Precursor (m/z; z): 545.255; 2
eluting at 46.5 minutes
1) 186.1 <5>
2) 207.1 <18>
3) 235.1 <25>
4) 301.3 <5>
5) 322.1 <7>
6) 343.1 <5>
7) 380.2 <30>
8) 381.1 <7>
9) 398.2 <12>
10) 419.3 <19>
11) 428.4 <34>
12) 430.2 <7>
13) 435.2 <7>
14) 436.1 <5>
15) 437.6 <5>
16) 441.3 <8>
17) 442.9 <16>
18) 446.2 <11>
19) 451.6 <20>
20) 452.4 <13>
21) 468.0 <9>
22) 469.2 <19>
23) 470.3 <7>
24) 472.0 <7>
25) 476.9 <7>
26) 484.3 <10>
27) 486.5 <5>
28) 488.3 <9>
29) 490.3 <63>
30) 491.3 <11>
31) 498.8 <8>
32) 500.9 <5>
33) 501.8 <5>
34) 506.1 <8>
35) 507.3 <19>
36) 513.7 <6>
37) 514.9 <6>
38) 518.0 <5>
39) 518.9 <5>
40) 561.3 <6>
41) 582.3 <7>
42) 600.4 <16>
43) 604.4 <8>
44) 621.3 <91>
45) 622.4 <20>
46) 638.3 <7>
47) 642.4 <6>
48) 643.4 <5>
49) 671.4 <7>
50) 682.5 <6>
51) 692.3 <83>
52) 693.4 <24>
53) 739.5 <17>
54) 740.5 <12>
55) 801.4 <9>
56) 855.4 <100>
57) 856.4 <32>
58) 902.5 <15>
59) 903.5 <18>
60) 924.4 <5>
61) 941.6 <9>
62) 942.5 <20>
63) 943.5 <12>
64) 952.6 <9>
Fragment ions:
419.3  y4
490.3  y5 +A
621.3  y6 +M
692.3  y7 +A
855.4  y8 +Y
428.4  y8++
942.5  y9 +S
235.1  b2 +FS
398.2  b3 +Y
469.2  b4 +A
600.4  b5 +M
671.4  b6 +A
924.4  y9-H2O
380.2  b3-H2O
582.3  b5-H2O
207.1  a2
441.3  a4
470.3  b4 13C
491.3  y5 13C
622.4  y6 13C
693.4  y7 13C
943.5  y9 13C
Call: FSYAMANASK, probability 99%
Molecular formula: C48H72N12O15S
Calculated mass: 1088.4961 Da
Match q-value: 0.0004
Protein: Cof-type HAD-IIB family hydrolase (mhp483, Q600H2)
Position in protein: 226-235

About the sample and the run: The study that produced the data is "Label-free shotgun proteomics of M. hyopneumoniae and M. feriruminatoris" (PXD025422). The study covers Mesomycoplasma hyopneumoniae 232 and Mycoplasma feriruminatoris. Experimental condition: strain: 232; material: cells; medium: Hayflick medium without glucose with 0.5% sodium pyruvate; time: 48 h growth. The protease used was trypsin. Instrument used: LTQ Orbitrap Velos. Fragmentation used: CID. Expect fragment mass errors of up to 0.5 m/z.